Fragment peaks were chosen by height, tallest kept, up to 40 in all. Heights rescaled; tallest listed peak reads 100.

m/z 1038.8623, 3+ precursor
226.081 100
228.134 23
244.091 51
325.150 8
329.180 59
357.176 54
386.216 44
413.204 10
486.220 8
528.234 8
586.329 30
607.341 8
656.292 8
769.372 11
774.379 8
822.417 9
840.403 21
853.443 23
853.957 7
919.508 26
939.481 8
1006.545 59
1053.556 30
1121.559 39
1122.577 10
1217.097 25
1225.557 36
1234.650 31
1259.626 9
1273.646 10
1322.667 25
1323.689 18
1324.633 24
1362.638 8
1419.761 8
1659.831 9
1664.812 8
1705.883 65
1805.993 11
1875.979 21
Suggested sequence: (+42.01)-SNLNPSVEDQIAVGTEAILDSPHVTVGPGR (90%)
Molecular formula: C133H216N38O48
Error: +0.7 ppm
Matched intensity: 69%
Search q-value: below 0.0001
Source protein: Uncharacterized protein (PTTT1_LOCUS14356, A0A8J9X1Z7)
Residues: 2-31
Order not shown by the fragments: S1-N2, P5-I11, A12-V13, G14-I18, P22-V24, T25-V26, G27-R30
Matched peaks:
226.081,b2-H2O
228.134,int(NL)
244.091,b2
329.180,a3
357.176,b3
386.216,y4
413.204,int(PSVE)
486.220,int(EDQI)
586.329,y6
853.443,y17^2+
919.508,y9
1006.545,y10
1121.559,y11
1234.650,y12
1322.667,y26^2+
1705.883,y17
1875.979,y19

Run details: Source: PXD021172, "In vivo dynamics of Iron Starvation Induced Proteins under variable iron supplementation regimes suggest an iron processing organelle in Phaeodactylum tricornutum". The sample was sourced from Phaeodactylum tricornutum. Recorded for this sample: material: cells. Enzyme used for proteolysis: trypsin. What were the spectra measured on? Q Exactive Plus.